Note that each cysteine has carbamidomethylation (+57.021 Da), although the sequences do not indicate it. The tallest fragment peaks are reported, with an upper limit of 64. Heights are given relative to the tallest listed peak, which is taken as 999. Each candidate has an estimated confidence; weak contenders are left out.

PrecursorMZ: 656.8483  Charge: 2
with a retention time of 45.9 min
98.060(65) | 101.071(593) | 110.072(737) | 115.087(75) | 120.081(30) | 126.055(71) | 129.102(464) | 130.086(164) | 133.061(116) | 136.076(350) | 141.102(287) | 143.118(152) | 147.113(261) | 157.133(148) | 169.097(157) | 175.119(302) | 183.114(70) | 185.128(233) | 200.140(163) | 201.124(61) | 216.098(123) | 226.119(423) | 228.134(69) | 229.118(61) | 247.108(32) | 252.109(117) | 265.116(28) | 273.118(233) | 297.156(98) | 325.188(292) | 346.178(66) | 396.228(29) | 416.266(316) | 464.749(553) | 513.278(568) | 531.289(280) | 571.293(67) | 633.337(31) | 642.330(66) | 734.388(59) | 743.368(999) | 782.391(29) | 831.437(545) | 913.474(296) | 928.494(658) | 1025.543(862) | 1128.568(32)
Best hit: IASQGLPDDAGIR [99%]
Modifications: none; Calculated monoisotopic mass: 1311.6783 Da; Matched intensity: 35%; Bonds covered: 6 of 12; Neutral mass: 1311.682 Da; Order not shown by the fragments: I1-A2, S3-Q4, G5-L6, P7-D8, A10-I12
Labelled peaks: 743.368 y7, 101.071 immonium Q, 513.278 y5-H2O, 416.266 y4, 175.119 y1, 913.474 y9, 531.289 y5, 273.118 int SQG, 185.128 b2, 157.133 a2, 1128.568 y11, 396.228 int QGLP

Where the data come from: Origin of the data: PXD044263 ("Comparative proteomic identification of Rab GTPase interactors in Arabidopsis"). Organism: Arabidopsis thaliana. The protein sample was treated with trypsin for digestion. Tandem mass spectra were obtained on Q Exactive.